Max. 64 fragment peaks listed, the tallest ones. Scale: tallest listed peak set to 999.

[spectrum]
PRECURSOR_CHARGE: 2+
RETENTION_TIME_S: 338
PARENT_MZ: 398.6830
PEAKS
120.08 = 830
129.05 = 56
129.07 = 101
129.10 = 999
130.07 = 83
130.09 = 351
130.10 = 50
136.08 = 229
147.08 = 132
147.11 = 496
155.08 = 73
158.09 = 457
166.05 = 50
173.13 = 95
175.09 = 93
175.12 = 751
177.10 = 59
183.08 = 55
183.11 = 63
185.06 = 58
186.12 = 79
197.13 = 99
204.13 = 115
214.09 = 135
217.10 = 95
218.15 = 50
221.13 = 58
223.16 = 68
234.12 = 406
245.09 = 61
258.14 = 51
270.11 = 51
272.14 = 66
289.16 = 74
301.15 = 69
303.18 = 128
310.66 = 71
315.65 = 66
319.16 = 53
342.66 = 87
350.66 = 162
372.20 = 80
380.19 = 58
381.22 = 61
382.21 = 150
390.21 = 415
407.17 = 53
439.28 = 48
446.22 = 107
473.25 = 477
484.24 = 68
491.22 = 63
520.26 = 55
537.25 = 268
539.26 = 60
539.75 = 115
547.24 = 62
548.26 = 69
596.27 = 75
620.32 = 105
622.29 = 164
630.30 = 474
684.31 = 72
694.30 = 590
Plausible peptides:
- SSGFDQR (confidence 85%)
- other (confidence 15%)
PTMs: none | Formula: C32H49N11O13 | Precursor mass error: +0.4 ppm | Matched intensity: 24% | Backbone bonds with an ion: 3 of 6
Peak annotations: y(1) 175.12, y(2) 303.18, y(5) 622.29, y(1)-NH3 158.09, b(3)-H2O 214.09, a(2) 147.08, imm F 120.08

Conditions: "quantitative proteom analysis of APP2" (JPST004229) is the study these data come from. The sample under study is from Arabidopsis thaliana. Protease for the digest: trypsin. The measurements used Orbitrap Exploris 480 as the mass spectrometer and HCD for fragmentation.